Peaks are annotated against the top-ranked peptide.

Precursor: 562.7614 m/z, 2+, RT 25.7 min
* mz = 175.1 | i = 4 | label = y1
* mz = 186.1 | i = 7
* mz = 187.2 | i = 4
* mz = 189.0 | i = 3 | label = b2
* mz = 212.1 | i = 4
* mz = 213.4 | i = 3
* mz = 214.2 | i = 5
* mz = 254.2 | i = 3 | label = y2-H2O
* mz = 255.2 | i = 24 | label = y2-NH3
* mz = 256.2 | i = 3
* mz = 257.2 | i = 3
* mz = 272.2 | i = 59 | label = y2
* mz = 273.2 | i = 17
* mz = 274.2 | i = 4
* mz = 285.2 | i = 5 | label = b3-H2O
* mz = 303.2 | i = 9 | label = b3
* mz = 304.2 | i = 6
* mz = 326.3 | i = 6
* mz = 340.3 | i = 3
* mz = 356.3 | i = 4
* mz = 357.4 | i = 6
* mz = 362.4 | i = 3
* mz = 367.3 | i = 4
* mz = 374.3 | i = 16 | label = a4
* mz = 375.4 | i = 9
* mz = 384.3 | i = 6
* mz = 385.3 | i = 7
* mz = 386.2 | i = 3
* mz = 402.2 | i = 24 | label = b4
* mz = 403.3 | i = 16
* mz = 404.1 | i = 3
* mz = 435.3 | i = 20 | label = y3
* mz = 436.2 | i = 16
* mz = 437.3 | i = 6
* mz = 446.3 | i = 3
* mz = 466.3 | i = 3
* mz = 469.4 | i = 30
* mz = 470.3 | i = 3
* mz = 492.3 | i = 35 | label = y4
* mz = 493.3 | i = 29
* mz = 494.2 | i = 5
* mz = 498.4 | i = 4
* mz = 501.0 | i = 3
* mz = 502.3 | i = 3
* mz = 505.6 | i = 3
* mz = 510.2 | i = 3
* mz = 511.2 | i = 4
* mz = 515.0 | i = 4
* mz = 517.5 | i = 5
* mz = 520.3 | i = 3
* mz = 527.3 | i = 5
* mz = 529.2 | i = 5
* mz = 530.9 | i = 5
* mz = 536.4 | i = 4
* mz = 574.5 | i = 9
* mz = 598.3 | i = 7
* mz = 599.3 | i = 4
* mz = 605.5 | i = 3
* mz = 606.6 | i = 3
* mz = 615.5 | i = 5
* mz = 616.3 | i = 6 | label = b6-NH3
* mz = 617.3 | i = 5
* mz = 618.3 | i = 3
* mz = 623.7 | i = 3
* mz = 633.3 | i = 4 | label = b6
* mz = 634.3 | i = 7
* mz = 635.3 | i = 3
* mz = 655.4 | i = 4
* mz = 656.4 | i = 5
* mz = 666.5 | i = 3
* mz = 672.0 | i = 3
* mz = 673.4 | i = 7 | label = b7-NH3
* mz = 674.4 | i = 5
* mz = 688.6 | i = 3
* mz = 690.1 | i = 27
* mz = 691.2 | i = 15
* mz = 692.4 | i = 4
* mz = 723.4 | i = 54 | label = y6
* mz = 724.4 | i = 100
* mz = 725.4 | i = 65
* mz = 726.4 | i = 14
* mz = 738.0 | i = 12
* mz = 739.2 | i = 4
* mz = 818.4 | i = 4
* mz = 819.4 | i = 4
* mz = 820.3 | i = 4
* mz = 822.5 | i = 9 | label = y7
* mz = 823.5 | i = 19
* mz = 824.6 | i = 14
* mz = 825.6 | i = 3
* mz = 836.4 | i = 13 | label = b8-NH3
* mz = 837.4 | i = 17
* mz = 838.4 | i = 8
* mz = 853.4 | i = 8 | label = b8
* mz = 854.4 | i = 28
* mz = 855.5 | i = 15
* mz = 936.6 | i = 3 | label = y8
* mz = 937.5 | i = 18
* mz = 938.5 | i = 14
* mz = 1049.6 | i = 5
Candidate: STNVC[+57.0215]AGYPR
Match probability: 0.99
Also possible: -
Molecular formula: C46H73N15O16S | Bond coverage: 7 of 9 | Order not shown by the fragments: S1-T2, C5-A6

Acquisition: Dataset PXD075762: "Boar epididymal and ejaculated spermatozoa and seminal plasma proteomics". The analysed material came from Sus scrofa domesticus. Digestion: trypsin. The instrument in this experiment was LTQ Orbitrap Velos; ions were fragmented by CID. Expect fragment mass errors of up to 0.5 m/z.